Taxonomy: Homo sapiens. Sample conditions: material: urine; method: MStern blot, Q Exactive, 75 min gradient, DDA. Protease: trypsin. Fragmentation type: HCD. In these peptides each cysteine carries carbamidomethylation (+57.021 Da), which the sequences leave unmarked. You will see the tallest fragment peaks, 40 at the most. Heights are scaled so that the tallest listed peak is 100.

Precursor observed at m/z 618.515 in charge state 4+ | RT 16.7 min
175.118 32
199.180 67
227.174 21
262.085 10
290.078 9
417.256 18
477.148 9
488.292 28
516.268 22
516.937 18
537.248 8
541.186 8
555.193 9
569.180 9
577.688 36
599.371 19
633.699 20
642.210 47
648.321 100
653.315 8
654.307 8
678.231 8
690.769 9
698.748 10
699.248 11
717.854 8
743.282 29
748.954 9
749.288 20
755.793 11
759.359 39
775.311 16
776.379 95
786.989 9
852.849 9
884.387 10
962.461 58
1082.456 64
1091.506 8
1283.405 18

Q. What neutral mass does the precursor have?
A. 2470.031 Da, calculated as (m/z − 1.00728) × 4.

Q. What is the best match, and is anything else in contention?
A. LLCENHHCDSNEWQCANKR (very high, 99%)

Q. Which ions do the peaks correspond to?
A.
175.118 y1+
199.180 a2+
227.174 b2+
262.085 internal CE-CO
290.078 internal CE
417.256 y3+
488.292 y4+
537.248 y8-H2O++
648.321 y5+
690.769 b11++
748.954 y17+++
749.288 y17+++ M+1
759.359 y6-NH3+
775.311 y12-H2O++
776.379 y6+
852.849 y13++
962.461 y7+
1091.506 y8+

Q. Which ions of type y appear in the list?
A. y1, y3, y4, y5, y6, y7, y8, y13 and y17.

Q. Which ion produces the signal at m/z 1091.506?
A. The m/z 1091.506 peak is y8+, meaning the last 8 residues (EWQCANKR), charge 1+.